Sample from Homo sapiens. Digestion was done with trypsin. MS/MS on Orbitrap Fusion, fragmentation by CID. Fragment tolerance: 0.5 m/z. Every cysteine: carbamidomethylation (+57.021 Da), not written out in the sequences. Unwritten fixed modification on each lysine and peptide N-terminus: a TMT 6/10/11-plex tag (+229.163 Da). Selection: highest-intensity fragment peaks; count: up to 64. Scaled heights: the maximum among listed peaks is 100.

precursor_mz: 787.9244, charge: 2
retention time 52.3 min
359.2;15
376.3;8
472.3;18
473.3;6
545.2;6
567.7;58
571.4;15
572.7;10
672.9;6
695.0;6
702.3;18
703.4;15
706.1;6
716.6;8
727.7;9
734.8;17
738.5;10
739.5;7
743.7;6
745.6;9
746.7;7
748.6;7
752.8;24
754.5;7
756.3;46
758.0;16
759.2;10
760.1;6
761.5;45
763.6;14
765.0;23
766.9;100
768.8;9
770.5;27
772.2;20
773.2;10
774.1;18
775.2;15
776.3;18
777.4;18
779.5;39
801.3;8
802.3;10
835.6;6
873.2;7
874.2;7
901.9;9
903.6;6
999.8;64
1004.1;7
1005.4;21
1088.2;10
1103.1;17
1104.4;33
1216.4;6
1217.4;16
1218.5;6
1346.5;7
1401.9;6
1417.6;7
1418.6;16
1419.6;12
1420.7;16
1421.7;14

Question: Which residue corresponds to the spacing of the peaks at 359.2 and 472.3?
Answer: The match is leucine or isoleucine (L/I): gap 113.1, residue mass 113.1.

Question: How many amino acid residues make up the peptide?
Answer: Its length is 12 residues.

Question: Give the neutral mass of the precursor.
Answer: 1573.834 Da, i.e. (m/z − 1.00728) × 2.

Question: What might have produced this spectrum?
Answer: EIVMVTQGPSER
How sure: 99%

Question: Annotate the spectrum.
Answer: 774.1 = y7; 702.3 = b4; 472.3 = b2; 359.2 = b1; 571.4 = b3; 801.3 = b5; 473.3 = b2 iso1; 545.2 = y5

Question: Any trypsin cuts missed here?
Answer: There are none.

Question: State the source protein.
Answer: Liprin-beta-2 (PPFIBP2, Q8ND30), residues 315 to 326.

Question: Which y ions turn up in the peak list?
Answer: y5 and y7.

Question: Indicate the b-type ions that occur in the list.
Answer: b1, b2, b3, b4 and b5.